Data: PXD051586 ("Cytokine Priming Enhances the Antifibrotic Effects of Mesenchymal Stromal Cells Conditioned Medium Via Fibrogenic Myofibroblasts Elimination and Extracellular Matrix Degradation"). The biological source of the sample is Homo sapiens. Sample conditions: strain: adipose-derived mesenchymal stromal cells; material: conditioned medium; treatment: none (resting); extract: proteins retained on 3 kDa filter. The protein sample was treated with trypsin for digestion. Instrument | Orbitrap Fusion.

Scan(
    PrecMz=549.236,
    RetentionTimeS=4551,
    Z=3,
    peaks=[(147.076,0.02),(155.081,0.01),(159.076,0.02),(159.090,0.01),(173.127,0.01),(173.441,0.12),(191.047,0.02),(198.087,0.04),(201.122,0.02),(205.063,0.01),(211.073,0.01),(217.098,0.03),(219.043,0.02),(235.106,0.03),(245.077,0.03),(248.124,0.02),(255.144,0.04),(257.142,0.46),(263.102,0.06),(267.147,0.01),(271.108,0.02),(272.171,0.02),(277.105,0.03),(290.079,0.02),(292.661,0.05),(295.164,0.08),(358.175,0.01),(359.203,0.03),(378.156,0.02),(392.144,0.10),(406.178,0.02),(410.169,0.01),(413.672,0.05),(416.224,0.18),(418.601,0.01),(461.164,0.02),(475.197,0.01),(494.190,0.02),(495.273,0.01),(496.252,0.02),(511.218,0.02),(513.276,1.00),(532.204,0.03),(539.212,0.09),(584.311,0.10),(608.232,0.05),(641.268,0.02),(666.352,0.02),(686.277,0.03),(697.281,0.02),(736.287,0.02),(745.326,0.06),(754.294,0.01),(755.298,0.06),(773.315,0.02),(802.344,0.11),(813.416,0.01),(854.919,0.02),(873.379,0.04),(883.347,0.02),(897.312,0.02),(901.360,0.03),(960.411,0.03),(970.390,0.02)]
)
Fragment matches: {"272.171": "y(2)", "359.203": "y(3)", "416.224": "y(4)", "513.276": "y(5)", "257.142": "y(5)++", "584.311": "y(6)", "292.661": "y(6)++", "745.326": "y(7)", "802.344": "y(8)", "873.379": "y(9)", "960.411": "y(10)", "263.102": "b(2)", "392.144": "b(3)", "539.212": "b(4)", "686.277": "b(5)", "773.315": "b(6)", "901.360": "b(8)", "255.144": "y(2)-NH3", "495.273": "y(5)-H2O", "496.252": "y(5)-NH3", "755.298": "b(6)-H2O", "883.347": "b(8)-H2O", "235.106": "a(2)", "511.218": "a(4)", "155.081": "internal-PG", "159.076": "internal-SA", "191.047": "internal-GC[Carboxymethyl]-CO", "219.043": "internal-GC[Carboxymethyl]", "245.077": "internal-DE", "290.079": "internal-AGC[Carboxymethyl]"}
Candidate: FDEFFSAGC[Carboxymethyl]APGSPR - very high
Chemical formula: C73H100N18O24S | Calculated mass: 1644.6879 Da | Share of listed intensity explained: 76% | Bond coverage: 12 of 14 | Protein: Serotransferrin (TF, Q29443) | Location: 499-513 | Species: Bos taurus